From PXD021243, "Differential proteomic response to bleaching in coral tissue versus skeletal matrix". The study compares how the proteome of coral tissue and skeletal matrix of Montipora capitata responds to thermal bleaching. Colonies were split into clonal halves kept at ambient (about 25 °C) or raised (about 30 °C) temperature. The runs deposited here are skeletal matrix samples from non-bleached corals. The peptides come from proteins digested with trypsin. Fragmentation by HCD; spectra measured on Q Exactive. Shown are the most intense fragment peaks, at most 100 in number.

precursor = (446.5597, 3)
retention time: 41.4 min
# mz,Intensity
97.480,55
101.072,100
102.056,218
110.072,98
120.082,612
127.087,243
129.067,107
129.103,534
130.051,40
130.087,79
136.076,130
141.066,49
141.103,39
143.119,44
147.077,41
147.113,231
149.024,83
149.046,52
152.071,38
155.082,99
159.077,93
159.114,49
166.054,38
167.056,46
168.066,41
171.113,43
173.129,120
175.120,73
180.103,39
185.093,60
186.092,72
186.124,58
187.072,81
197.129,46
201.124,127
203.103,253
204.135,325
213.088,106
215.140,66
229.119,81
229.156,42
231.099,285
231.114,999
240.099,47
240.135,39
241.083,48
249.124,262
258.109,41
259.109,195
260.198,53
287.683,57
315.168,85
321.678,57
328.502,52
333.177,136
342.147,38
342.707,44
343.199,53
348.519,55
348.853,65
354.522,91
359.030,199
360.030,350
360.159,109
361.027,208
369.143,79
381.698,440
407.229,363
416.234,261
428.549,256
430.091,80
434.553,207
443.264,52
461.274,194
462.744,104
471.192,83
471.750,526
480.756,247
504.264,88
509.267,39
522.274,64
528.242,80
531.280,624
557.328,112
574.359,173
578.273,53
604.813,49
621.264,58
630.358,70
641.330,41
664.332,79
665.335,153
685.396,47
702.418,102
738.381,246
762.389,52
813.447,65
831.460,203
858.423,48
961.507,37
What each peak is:
ion	m/z
y1 +K	147.113
y2 +G	204.135
y3 +E	333.177
y4 +K	461.274
y5 +L	574.359
y5^2	287.683
y6 +Q	702.418
y7 +E	831.460
y7^2	416.234
y8^2 +E	480.756
y9^2 +T	531.280
y9^3	354.522
y10^2 +F	604.813
y1-H2O	129.103
y1-NH3	130.087
y2-H2O	186.124
y3-H2O	315.168
y4-H2O	443.264
y5-NH3	557.328
y6-NH3	685.396
y6-H2O^2	342.707
y6-NH3^2	343.199
y7-H2O	813.447
y7-H2O^2	407.229
y8-H2O^2	471.750
y9-H2O^2	522.274
b2-H2O	259.109
b3-H2O	360.159
a1	102.056
a2	249.124
internal EG-CO	159.077
internal EG	187.072
internal TE-CO	203.103
internal TE-H2O	213.088
internal TE	231.099
internal EQ-H2O	240.099
internal EQ	258.109
imm(Q)	101.072
imm(F)	120.082
Proposed sequence: EFTEEQLKEGK 99%
Molecular formula: C58H92N14O22
Calculated mass: 1336.6511 Da
Backbone bonds with an ion: 10 of 10
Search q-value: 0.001